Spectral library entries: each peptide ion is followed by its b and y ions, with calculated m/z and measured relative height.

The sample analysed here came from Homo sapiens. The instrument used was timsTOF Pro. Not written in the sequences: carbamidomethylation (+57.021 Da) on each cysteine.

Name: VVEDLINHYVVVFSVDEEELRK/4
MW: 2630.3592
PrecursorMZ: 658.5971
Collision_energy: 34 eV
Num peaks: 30
199.1441 32 b2
416.2980 95 y3
443.2137 13 b4
459.7300 100 y7++
509.2642 70 y8++
542.2771 71 b9++
545.3406 67 y4
552.7802 55 y9++
591.8113 38 b10++
626.3144 32 y10++
641.3455 79 b11++
669.3818 66 b6
674.3832 45 y5
675.8486 50 y11++
725.3828 73 y12++
774.9171 67 y13++
803.4258 91 y6
856.4487 72 y14++
857.4642 34 b15++
918.4527 83 y7
920.4836 45 b8
1017.5211 62 y8
1083.5470 61 b9
1104.5531 56 y9
1152.5972 13 y19++
1182.6154 44 b10
1251.6216 57 y10
1281.6837 34 b11
1350.6899 46 y11
1548.8268 13 y13

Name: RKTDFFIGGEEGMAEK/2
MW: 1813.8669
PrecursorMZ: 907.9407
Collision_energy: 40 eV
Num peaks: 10
347.1925 41 y3
501.2780 51 b4
535.2545 62 y5
664.2971 68 y6
793.3397 75 y7
850.3611 57 y8
907.3826 100 y9
965.5203 31 b8
1151.5844 31 b10
1280.6270 11 b11

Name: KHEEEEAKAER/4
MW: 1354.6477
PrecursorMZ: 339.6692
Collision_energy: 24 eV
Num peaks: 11
266.1612 28 b2
304.1616 21 y2
352.1903 5 y6++
375.1987 100 y3
391.6694 22 b6++
395.2037 28 b3
503.2936 12 y4
574.3307 43 y5
653.2889 30 b5
703.3734 13 y6
782.3315 19 b6

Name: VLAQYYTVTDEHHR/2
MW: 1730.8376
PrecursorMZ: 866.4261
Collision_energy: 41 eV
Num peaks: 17
213.1598 19 b2
284.1969 96 b3
312.1779 39 y2
412.2554 67 b4
449.2368 10 y3
575.3188 50 b5
578.2794 73 y4
693.3063 40 y5
738.3821 34 b6
794.3540 61 y6
893.4224 49 y7
938.4982 35 b8
994.4701 100 y8
1157.5334 47 y9
1320.5968 33 y10
1448.6553 35 y11
1519.6924 10 y12